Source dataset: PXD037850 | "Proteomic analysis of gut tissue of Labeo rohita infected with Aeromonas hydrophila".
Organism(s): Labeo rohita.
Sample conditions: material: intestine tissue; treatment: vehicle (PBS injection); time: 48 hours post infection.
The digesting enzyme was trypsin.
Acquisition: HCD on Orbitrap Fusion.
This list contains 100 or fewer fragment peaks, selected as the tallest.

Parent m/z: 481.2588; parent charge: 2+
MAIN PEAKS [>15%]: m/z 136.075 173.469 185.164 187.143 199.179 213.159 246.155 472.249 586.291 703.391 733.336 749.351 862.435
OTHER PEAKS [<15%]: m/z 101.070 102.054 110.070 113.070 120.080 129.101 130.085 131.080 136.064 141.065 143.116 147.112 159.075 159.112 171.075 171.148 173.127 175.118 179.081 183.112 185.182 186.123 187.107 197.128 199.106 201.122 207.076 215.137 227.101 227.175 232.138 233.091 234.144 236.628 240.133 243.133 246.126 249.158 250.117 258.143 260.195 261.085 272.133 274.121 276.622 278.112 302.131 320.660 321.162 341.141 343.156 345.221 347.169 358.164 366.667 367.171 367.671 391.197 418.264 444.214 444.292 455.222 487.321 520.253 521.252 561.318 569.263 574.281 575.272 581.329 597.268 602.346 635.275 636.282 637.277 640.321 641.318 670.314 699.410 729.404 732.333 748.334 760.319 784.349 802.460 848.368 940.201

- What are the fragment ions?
  y_1 +R = 175.118; y_2 +A = 246.155; y_4 +PE = 472.249; y_4²⁺ = 236.628; y_5 +N = 586.291; y_6 +Y = 749.351; y_7 +L = 862.435; b_2 +VL = 213.159; y_4-NH3 = 455.222; y_5-NH3 = 569.263; y_6-NH3 = 732.333; y_6-NH3²⁺ = 366.667; a_2 = 185.164; int. PE-CO = 199.106; int. PE = 227.101; int. YN-CO = 250.117; int. YN = 278.112; int. NPE = 341.141; int. LYN = 391.197; E immonium = 102.054; Y immonium = 136.075

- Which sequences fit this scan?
  VLYNPEAR
Reliability: confident, 99%

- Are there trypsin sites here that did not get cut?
  The peptide contains none.